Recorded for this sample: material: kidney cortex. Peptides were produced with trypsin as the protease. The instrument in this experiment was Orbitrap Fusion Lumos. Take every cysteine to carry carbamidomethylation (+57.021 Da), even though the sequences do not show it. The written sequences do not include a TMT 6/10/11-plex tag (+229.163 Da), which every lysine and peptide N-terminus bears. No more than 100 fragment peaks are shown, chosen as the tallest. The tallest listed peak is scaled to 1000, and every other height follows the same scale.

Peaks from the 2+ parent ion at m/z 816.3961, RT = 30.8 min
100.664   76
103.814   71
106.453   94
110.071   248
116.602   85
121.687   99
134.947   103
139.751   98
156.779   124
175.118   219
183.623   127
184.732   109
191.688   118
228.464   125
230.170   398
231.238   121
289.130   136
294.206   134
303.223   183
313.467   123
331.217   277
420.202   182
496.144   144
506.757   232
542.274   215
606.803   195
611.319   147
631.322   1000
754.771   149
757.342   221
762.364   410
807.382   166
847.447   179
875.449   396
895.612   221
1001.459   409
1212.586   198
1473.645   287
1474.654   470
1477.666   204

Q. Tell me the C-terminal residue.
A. R (arginine).

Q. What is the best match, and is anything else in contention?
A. TANDMIHAENMR
Estimated confidence: almost certain, 99%
Alternative assignments: none in contention

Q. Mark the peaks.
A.
- 175.118: y1
- 420.202: y3
- 757.342: y6
- 1001.459: y8
- 331.217: b1
- 631.322: b4
- 762.364: b5
- 875.449: b6
- 506.757: b7^2
- 542.274: b8^2
- 1212.586: b9
- 606.803: b9^2
- 289.130: y2-17
- 303.223: a1
- 807.382: precursor-18^2
- 110.071: imm(H)
- 230.170: whole tag

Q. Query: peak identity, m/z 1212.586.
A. You are looking at b9 at m/z 1212.586, which corresponds to the first 9 residues (TANDMIHAE), charge 1+.

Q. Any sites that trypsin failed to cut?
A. Missed cleavages: none.